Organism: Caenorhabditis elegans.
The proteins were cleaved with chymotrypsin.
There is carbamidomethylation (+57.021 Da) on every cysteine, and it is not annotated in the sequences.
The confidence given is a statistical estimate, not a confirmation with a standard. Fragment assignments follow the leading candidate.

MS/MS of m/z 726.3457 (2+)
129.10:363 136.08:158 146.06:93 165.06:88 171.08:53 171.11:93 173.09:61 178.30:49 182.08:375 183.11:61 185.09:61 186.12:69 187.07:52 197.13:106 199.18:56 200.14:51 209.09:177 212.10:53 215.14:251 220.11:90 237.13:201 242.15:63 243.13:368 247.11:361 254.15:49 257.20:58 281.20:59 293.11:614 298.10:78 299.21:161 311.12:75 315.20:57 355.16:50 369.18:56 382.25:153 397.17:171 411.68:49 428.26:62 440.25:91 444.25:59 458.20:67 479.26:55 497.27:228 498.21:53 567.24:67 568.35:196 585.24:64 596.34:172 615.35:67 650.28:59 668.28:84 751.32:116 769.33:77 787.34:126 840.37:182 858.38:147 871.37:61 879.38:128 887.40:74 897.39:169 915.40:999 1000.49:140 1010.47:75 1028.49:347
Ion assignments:
136.08 → imm. Y
171.11 → GI internal
173.09 → TA internal
182.08 → y1
215.14 → IE-CO internal
237.13 → b2
242.15 → AGI internal
243.13 → IE internal
293.11 → y2-H2O
298.10 → HC internal
311.12 → y2
397.17 → b3
458.20 → b9^2
498.21 → b4
567.24 → b5-H2O
585.24 → b5
668.28 → b6-H2O
769.33 → b7-H2O
787.34 → b7
840.37 → b8-H2O
858.38 → b8
887.40 → a9
897.39 → b9-H2O
915.40 → b9
1000.49 → a10
1010.47 → b10-H2O
1028.49 → b10
Peptide: VHCTSTTAGIIEY [almost certain, 99%]
PTMs: only the fixed ones
Theoretical neutral mass: 1450.6762 Da
Mass error: +0.4 ppm
Bond coverage: 10 of 12
Species: Caenorhabditis elegans